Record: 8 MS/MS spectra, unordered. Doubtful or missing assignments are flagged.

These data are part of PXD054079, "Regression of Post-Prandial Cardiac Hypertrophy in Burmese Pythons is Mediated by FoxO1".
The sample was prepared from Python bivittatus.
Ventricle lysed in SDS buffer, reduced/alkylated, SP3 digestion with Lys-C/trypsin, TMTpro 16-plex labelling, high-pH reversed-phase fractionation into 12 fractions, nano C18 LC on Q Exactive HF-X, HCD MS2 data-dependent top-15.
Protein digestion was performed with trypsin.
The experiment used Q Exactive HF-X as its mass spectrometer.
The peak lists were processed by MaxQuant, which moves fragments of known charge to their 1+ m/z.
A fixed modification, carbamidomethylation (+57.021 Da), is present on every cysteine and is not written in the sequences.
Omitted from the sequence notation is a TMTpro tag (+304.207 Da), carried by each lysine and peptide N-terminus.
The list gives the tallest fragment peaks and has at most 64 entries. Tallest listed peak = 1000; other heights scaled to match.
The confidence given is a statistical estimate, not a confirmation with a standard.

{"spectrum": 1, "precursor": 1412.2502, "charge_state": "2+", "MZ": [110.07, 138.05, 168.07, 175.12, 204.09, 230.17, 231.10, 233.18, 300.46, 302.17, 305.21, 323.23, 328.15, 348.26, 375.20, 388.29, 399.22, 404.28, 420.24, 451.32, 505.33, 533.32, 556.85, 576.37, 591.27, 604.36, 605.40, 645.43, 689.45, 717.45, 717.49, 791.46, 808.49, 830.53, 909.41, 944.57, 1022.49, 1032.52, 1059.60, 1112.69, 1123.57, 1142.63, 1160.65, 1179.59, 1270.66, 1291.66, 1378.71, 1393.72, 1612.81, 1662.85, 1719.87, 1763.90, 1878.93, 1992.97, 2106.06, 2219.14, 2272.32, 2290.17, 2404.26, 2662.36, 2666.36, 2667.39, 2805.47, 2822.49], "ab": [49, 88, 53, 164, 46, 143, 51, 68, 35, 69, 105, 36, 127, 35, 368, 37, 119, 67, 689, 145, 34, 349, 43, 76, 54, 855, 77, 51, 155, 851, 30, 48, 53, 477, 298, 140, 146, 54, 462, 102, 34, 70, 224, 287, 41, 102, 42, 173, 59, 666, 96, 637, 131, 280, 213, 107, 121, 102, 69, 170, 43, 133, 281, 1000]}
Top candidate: DIAIINDTPTATIGVIGN[Deamidated]FTDAER selected as M+1 [70%] / DIAIINDTPTATIGVIGNFTDAER selected as M+2 [20%]
The 1 Da shift has two readings: isotope or deamidation.
Organism: Python bivittatus
Identified fragments for the leading candidate: {"y1": 175.12, "cleaved tag": 305.21, "y3": 375.20, "b1": 420.24, "a2": 505.33, "b2": 533.32, "a3": 576.37, "y5": 591.27, "b3": 604.36, "a4": 689.45, "b4": 717.45, "b5": 830.53, "b6": 944.57, "b7": 1059.60, "b8-H2O": 1142.63, "b8": 1160.65, "y16": 1662.85, "y17": 1763.90, "y18": 1878.93, "y19": 1992.97, "y20": 2106.06, "y21": 2219.14, "y22": 2290.17, "p": 2822.49}

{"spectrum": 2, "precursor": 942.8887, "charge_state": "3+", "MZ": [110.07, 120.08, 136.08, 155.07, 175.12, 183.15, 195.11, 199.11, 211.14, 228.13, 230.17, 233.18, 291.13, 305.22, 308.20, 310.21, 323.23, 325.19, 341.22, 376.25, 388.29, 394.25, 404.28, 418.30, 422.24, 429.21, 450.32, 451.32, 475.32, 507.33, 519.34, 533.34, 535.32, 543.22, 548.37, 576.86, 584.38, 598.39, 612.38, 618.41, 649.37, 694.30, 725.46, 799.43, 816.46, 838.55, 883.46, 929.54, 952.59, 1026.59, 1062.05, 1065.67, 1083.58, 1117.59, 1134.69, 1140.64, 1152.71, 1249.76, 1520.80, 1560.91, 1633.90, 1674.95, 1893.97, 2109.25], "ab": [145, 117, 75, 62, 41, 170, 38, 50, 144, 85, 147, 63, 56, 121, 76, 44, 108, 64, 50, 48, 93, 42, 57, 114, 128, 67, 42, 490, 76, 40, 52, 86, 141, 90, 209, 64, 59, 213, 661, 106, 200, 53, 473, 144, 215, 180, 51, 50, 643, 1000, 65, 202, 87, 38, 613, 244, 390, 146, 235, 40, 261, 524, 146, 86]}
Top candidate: IGHILNISPPINLNPIW[Dioxidation]FK [90%]
Elemental formula: C122[13C]14H214N28[15N]4O32 | Precursor error: -0.4 ppm | Bonds covered: 15 of 18 | Organism: Python bivittatus
Identified fragments: {"Imm-H": 110.07, "Imm-F": 120.08, "internal PI-CO": 183.15, "internal PP": 195.11, "internal PI": 211.14, "internal LN": 228.13, "cleaved tag": 305.22, "internal PPI": 308.20, "internal PIN": 325.19, "internal ILN": 341.22, "b1": 418.30, "internal PPIN": 422.24, "internal PIW[Dioxidation]": 429.21, "y1": 451.32, "b2": 475.32, "b7^2+": 533.34, "internal PPINL": 535.32, "b8^2+": 576.86, "a3": 584.38, "y2": 598.39, "b3": 612.38, "internal PPINLN": 649.37, "b4": 725.46, "y3-NH3": 799.43, "y3": 816.46, "b5": 838.55, "y4": 929.54, "b6": 952.59, "y5": 1026.59, "b7": 1065.67, "b8-H2O": 1134.69, "y6": 1140.64, "b8": 1152.71, "b9": 1249.76, "y11": 1674.95}

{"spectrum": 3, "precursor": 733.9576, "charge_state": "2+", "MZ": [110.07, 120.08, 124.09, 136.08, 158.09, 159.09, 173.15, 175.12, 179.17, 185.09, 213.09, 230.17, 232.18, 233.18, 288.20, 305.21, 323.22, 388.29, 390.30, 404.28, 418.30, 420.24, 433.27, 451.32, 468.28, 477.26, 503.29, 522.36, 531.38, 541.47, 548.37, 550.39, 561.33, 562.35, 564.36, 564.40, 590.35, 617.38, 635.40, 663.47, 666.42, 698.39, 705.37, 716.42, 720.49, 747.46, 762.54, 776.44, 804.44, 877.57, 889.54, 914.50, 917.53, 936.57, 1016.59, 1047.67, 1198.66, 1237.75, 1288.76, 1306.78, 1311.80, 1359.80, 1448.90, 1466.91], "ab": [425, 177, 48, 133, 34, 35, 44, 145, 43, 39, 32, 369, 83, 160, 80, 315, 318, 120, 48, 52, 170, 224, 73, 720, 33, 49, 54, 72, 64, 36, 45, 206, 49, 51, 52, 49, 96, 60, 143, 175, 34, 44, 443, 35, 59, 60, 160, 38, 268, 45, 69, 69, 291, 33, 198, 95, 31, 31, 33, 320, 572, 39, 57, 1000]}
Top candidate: N[Deamidated]GLDVLVK [99%]
Elemental formula: C54[13C]14H117N11[15N]4O19 | Precursor error: +0.4 ppm | Bonds covered: 7 of 7 | Organism: Python bivittatus
Identified fragments: {"cleaved tag": 305.21, "b1": 420.24, "y1": 451.32, "b2": 477.26, "y2": 550.39, "a3": 562.35, "b3": 590.35, "y3": 663.47, "b4": 705.37, "y4": 762.54, "a5": 776.44, "b5": 804.44, "y5": 877.57, "a6": 889.54, "b6": 917.53, "b7": 1016.59, "y7": 1047.67, "p": 1466.91}

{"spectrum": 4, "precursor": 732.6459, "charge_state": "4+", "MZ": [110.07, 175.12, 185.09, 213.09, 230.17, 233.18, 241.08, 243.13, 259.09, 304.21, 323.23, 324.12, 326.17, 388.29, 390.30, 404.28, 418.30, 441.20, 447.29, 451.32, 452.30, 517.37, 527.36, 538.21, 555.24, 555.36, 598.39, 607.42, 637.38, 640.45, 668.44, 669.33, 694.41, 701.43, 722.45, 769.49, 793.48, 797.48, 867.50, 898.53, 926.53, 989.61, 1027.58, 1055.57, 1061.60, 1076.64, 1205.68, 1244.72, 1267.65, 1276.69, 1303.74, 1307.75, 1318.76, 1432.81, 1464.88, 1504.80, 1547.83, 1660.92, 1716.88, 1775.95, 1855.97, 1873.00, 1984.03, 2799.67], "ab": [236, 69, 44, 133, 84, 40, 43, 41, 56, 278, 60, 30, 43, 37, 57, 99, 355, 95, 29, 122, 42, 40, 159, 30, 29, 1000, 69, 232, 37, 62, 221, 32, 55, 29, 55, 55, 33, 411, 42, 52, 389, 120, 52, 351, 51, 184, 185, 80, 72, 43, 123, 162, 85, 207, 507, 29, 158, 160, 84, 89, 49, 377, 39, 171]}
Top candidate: LHIEEEPDLDNLESPVAN[Deamidated]KR [99%]
Elemental formula: C115[13C]14H209N29[15N]4O43 | Precursor error: +0.4 ppm | Bonds covered: 18 of 19 | Organism: Python bivittatus
Identified fragments: {"Imm-H": 110.07, "y1": 175.12, "internal SP": 185.09, "internal PD": 213.09, "internal EE-H2O": 241.08, "internal IE": 243.13, "internal EE": 259.09, "y2^2+": 304.21, "internal PDL": 326.17, "a1": 390.30, "b1": 418.30, "internal PDLD": 441.20, "a2": 527.36, "internal PDLDN": 555.24, "b2": 555.36, "y2": 607.42, "a3": 640.45, "b3": 668.44, "y3": 722.45, "a4": 769.49, "y4": 793.48, "b4": 797.48, "a5": 898.53, "b5": 926.53, "y6": 989.61, "a6": 1027.58, "b6": 1055.57, "y7": 1076.64, "y8": 1205.68, "b8": 1267.65, "y9": 1318.76, "y10": 1432.81, "y11": 1547.83, "y12": 1660.92, "y13": 1775.95, "y14-NH3": 1855.97, "y14": 1873.00, "y15-H2O": 1984.03}

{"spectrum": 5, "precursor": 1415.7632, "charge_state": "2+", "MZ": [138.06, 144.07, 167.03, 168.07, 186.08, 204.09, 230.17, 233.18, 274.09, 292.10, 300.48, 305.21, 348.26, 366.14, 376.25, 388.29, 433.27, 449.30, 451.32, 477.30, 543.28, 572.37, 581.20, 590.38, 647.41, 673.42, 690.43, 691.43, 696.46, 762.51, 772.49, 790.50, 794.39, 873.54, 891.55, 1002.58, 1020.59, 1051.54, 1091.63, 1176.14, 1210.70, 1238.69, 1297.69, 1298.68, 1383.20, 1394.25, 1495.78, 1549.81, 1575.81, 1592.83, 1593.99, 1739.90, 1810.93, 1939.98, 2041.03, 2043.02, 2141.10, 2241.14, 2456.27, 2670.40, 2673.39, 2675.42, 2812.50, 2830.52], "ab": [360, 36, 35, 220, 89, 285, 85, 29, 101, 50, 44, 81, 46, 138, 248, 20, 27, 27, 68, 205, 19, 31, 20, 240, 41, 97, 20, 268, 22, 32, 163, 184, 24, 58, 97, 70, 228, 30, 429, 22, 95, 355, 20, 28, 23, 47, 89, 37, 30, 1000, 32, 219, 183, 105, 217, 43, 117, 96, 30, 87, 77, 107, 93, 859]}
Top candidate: ATLTVTEAFPPTFVTRPESLTTF [99%]
Elemental formula: C125[13C]7H205N27[15N]2O39 | Precursor error: -0.2 ppm | Bonds covered: 13 of 22 | Organism: Python bivittatus
Identified fragments: {"cleaved tag": 305.21, "a1": 348.26, "b1": 376.25, "a2": 449.30, "b2": 477.30, "b3-H2O": 572.37, "b3": 590.38, "b4-H2O": 673.42, "b4": 691.43, "a5": 762.51, "b5-H2O": 772.49, "b5": 790.50, "y7": 794.39, "b6-H2O": 873.54, "b6": 891.55, "b7-H2O": 1002.58, "b7": 1020.59, "y9": 1051.54, "b8": 1091.63, "a9": 1210.70, "b9": 1238.69, "y11": 1297.69, "y11 M+1": 1298.68, "y13": 1495.78, "y14-NH3": 1575.81, "y14": 1592.83, "y15": 1739.90, "y16": 1810.93, "y17": 1939.98, "y18": 2041.03, "y20": 2241.14, "p": 2830.52}

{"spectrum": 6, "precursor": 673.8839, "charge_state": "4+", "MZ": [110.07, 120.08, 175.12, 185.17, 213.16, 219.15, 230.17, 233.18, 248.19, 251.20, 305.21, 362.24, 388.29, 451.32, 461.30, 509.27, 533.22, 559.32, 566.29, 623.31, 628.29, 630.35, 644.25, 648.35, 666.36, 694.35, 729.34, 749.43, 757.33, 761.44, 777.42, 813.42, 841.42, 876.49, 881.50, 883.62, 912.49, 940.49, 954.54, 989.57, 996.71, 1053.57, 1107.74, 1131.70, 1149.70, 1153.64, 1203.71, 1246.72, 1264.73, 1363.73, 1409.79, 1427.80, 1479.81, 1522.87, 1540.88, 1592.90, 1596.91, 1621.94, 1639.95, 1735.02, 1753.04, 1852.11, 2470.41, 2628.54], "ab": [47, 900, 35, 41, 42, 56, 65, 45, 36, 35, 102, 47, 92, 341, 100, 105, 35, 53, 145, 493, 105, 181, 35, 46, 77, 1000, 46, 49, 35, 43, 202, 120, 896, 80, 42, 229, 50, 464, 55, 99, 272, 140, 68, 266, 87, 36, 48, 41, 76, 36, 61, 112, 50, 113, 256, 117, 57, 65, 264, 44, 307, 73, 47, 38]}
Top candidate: GM[Oxidation]GGAFVLVLYDEIKK + an aluminium ion in place of three protons (+23.958 Da) (site open) [45%] / GM[Oxidation]GGAFVLVLYDELKK + an aluminium ion in place of three protons (+23.958 Da) (site open) [45%]
The I/L forms fit the peaks equally well.
Identified fragments for the leading candidate: {"Imm-F": 120.08, "internal VL-CO": 185.17, "internal VL": 213.16, "cleaved tag": 305.21, "b1": 362.24, "y1": 451.32, "b2": 509.27, "b4-CH4SO": 559.32, "b3": 566.29, "b4": 623.31, "b5-CH4SO": 630.35, "a5": 666.36, "b5": 694.35, "b6-CH4SO": 777.42, "a6": 813.42, "b6": 841.42, "b7-CH4SO": 876.49, "y2": 883.62, "a7": 912.49, "b7": 940.49, "b8-CH4SO": 989.57, "y3": 996.71, "b8": 1053.57, "y4-H2O": 1107.74, "y5-H2O": 1246.72, "y5": 1264.73, "y6-H2O": 1409.79, "y6": 1427.80, "y7-H2O": 1522.87, "y7": 1540.88, "y8-H2O": 1621.94, "y8": 1639.95, "y9-H2O": 1735.02, "y9": 1753.04, "y10": 1852.11}

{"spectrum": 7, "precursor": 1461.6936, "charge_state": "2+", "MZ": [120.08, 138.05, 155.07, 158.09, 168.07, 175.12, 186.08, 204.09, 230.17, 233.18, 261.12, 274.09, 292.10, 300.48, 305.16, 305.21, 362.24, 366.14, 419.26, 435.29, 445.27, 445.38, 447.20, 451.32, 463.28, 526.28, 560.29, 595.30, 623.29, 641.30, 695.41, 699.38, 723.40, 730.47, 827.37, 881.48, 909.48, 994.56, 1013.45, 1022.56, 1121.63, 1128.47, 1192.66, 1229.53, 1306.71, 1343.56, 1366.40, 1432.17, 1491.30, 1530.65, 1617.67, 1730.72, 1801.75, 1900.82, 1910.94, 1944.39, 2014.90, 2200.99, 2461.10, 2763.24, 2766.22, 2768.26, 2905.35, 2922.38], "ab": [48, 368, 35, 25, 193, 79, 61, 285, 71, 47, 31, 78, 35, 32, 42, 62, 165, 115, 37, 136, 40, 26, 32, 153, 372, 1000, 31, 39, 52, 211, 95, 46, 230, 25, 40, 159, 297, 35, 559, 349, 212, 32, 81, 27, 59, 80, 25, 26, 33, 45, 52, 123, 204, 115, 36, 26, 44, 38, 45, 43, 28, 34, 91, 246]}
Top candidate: GTPYWLVANSWNTDWGEN[Deamidated]GFFR [99%]
Elemental formula: C131[13C]7H185N31[15N]2O38 | Precursor error: -0.3 ppm | Bonds covered: 16 of 21 | Organism: Python bivittatus
Identified fragments: {"Imm-F": 120.08, "y1-NH3": 158.09, "y1": 175.12, "internal PY": 261.12, "y2-NH3": 305.16, "cleaved tag": 305.21, "b1": 362.24, "a2": 435.29, "b2-H2O": 445.27, "internal PYW": 447.20, "b2": 463.28, "y4": 526.28, "internal PYWL": 560.29, "y5": 641.30, "a4": 695.41, "b4": 723.40, "y7": 827.37, "a5": 881.48, "b5": 909.48, "a6": 994.56, "y8": 1013.45, "b6": 1022.56, "b7": 1121.63, "y9": 1128.47, "b8": 1192.66, "y10": 1229.53, "b9": 1306.71, "y11": 1343.56, "y14": 1730.72, "y15": 1801.75, "y16": 1900.82, "p": 2922.38}

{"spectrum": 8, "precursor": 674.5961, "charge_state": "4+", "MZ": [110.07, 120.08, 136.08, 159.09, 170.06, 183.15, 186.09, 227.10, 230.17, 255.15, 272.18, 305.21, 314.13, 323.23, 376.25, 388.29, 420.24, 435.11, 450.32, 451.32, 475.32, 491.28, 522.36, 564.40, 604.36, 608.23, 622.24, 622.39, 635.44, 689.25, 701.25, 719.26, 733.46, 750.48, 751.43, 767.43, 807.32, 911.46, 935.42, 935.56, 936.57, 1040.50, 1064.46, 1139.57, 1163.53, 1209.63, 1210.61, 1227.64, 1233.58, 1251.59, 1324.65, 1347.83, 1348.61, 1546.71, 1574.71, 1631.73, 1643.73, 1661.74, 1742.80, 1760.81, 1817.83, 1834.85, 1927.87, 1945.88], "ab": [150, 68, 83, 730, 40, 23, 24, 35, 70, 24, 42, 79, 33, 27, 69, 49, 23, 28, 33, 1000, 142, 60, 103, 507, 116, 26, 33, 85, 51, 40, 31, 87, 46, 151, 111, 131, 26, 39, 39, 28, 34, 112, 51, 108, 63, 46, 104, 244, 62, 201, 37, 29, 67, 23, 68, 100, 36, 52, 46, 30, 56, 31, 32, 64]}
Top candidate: AVFECEVANPESVGQWLK plus an aluminium ion in place of three protons (+23.958 Da), site not determined [90%]
Organism: Python bivittatus
Identified fragments: {"Imm-F": 120.08, "Imm-W": 159.09, "internal AN": 186.09, "internal PE": 227.10, "cleaved tag": 305.21, "internal PES": 314.13, "b1": 376.25, "y1": 451.32, "b2": 475.32, "y2": 564.40, "b3": 622.39, "y3-NH3": 733.46, "y3": 750.48, "b4": 751.43, "b5": 911.46, "y5": 935.56, "b6": 1064.46, "b7": 1163.53, "b9": 1348.61, "a11": 1546.71, "b11": 1574.71, "b12-H2O": 1643.73, "b12": 1661.74, "b13-H2O": 1742.80, "b13": 1760.81, "b14": 1817.83, "b15-H2O": 1927.87, "b15": 1945.88}